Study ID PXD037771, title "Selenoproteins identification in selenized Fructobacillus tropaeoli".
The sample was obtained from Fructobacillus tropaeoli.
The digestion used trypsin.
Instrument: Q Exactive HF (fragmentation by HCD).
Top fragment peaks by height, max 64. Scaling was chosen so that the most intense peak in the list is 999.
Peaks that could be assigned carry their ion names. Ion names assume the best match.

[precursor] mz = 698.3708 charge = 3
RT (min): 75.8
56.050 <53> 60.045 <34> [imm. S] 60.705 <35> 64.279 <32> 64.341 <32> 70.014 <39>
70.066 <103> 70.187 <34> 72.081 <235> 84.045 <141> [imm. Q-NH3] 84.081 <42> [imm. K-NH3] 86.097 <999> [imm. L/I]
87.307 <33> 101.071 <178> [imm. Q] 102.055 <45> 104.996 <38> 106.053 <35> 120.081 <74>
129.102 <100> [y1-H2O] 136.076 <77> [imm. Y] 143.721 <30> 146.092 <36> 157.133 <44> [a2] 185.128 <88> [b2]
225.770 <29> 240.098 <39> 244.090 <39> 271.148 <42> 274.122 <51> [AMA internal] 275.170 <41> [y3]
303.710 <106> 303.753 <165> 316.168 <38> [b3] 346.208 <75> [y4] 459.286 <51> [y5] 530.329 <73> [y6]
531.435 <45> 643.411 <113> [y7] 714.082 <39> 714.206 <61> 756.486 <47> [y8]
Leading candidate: IAMAYTSDDLQQLLALAGAK, 90%
Mods: none | Formula: C92H153N23O30S | Theoretical neutral mass: 2092.0874 Da | Error: +1.5 ppm | Explained intensity: 61% | Cleavages seen: 8 of 19 | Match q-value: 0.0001 | Order not fixed by the main ion series: I1-A2, A4-Q12, G18-K20